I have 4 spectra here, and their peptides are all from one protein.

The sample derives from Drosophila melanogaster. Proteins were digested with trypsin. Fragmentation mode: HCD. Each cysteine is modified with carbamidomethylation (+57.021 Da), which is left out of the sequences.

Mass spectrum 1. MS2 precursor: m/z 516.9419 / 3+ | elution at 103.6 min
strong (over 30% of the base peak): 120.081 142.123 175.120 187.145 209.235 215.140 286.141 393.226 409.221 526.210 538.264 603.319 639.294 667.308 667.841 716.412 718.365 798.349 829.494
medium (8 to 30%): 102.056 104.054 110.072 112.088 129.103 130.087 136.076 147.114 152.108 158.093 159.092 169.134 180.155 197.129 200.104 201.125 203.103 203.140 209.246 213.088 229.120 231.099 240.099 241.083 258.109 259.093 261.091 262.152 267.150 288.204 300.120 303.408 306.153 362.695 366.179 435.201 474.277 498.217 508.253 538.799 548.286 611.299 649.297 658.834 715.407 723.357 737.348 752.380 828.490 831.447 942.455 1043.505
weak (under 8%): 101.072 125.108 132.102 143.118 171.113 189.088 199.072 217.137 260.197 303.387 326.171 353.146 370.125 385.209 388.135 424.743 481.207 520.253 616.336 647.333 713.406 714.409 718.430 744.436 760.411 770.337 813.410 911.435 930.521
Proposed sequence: LTEEEVAIRDAFR
Certainty: 0.99
Lower-ranked matches: none found
Ions assigned:
| m/z | ion |
|---|---|
| 102.06 | imm(E) |
| 112.09 | imm(R-NH3) |
| 120.08 | imm(F) |
| 158.09 | y1-NH3 |
| 175.12 | y1 |
| 187.15 | a2 |
| 197.13 | b2-H2O |
| 215.14 | b2 |
| 326.17 | b3-H2O |
| 370.13 | int EEE-H2O |
| 388.14 | int EEE |
| 393.23 | y3 |
| 424.74 | y7++ |
| 474.28 | y8++ |
| 508.25 | y4 |
| 538.80 | y9++ |
| 603.32 | y10++ |
| 647.33 | y5-NH3 |
| 658.83 | y11-H2O++ |
| 667.84 | y11++ |
| 718.37 | y12++ |
| 760.41 | y6-NH3 |
| 831.45 | y7-NH3 |
| 930.52 | y8-NH3 |

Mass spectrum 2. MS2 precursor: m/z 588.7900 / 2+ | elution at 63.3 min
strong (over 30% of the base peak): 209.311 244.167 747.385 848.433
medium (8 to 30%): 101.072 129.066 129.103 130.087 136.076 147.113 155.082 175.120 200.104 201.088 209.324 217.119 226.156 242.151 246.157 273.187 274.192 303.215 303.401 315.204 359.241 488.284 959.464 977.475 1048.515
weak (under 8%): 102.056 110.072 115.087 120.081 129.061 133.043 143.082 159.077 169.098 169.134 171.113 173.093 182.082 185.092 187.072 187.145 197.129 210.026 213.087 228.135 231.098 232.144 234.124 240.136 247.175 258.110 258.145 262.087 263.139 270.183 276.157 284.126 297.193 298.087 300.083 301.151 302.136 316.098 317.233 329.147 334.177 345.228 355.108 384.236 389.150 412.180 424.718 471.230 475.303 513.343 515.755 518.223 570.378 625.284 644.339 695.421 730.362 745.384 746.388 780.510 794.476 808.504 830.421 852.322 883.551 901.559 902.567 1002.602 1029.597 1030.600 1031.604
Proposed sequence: GAAETCVEIAR
Certainty: 0.99
Lower-ranked matches: none found
Ions assigned:
| m/z | ion |
|---|---|
| 101.07 | a2 |
| 102.06 | imm(E) |
| 129.07 | b2 |
| 133.04 | imm(C(cam)) |
| 175.12 | y1 |
| 200.10 | b3 |
| 246.16 | y2 |
| 284.13 | int AET-H2O |
| 301.15 | a4 |
| 302.14 | int AET |
| 329.15 | b4 |
| 359.24 | y3 |
| 389.15 | int CVE |
| 412.18 | b5-H2O |
| 424.72 | y7++ |
| 488.28 | y4 |
| 515.76 | y9-H2O++ |
| 730.36 | y6-NH3 |
| 747.39 | y6 |
| 830.42 | y7-H2O |
| 848.43 | y7 |
| 959.46 | y8-H2O |
| 977.48 | y8 |
| 1048.52 | y9 |

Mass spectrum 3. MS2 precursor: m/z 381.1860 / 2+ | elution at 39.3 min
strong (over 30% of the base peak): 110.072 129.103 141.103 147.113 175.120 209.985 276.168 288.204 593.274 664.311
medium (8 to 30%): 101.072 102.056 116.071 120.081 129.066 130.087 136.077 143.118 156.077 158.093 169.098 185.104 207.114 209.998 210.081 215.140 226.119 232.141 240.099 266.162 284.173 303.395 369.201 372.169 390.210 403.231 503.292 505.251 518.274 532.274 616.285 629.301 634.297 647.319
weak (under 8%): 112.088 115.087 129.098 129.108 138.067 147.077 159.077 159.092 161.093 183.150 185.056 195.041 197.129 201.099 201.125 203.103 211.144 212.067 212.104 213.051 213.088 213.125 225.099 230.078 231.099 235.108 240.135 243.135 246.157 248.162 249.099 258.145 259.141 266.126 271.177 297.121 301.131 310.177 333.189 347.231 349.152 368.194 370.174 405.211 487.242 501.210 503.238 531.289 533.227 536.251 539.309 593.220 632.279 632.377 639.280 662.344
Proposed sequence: PAGMETR
Certainty: 0.99
Lower-ranked matches: none found
Ions assigned:
| m/z | ion |
|---|---|
| 102.06 | imm(E) |
| 112.09 | imm(R-NH3) |
| 141.10 | a2 |
| 158.09 | y1-NH3 |
| 169.10 | b2 |
| 175.12 | y1 |
| 226.12 | b3 |
| 259.14 | y2-NH3 |
| 276.17 | y2 |
| 405.21 | y3 |
| 536.25 | y4 |
| 593.27 | y5 |
| 664.31 | y6 |

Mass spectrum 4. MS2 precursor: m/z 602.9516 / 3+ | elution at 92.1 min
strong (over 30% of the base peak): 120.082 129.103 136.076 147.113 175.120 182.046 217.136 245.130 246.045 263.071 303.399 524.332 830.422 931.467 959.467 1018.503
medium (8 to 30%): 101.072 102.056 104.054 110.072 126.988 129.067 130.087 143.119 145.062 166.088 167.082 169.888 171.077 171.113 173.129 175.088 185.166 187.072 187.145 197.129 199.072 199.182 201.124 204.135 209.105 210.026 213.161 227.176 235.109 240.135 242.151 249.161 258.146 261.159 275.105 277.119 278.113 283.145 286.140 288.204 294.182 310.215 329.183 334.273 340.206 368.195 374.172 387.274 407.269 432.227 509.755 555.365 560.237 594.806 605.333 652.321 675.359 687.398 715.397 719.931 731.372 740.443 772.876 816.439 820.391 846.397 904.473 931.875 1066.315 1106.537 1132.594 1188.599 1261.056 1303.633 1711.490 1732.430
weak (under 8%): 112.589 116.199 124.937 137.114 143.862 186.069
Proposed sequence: DM(+15.99)LGAN(+0.98)GISDEYHVIR
Certainty: 0.99
Lower-ranked matches: none found
Ions assigned:
| m/z | ion |
|---|---|
| 102.06 | imm(E) |
| 104.05 | imm(M) |
| 110.07 | imm(H) |
| 136.08 | imm(Y) |
| 175.12 | y1 |
| 199.07 | b2-CH4SO |
| 240.14 | int GIS-H2O |
| 242.15 | int LGA |
| 258.15 | int GIS |
| 263.07 | b2 |
| 286.14 | int N(+0.98)GI |
| 288.20 | y2 |
| 387.27 | y3 |
| 509.76 | y8++ |
| 524.33 | y4 |
| 594.81 | y10++ |
| 652.32 | y11++ |
| 687.40 | y5 |
| 816.44 | y6 |
| 931.47 | y7 |
| 1018.50 | y8 |
| 1188.60 | y10 |
| 1303.63 | y11 |

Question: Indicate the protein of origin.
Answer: glutaryl-CoA dehydrogenase (ETF) (152078_at, Q9VMC6).

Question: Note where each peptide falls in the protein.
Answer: LTEEEVAIRDAFR (41-53), PAGMETR (169-175), GAAETCVEIAR (286-296), DMLGANGISDEYHVIR (370-385).

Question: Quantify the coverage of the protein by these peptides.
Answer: Sequence coverage: 47/419 residues, 11%.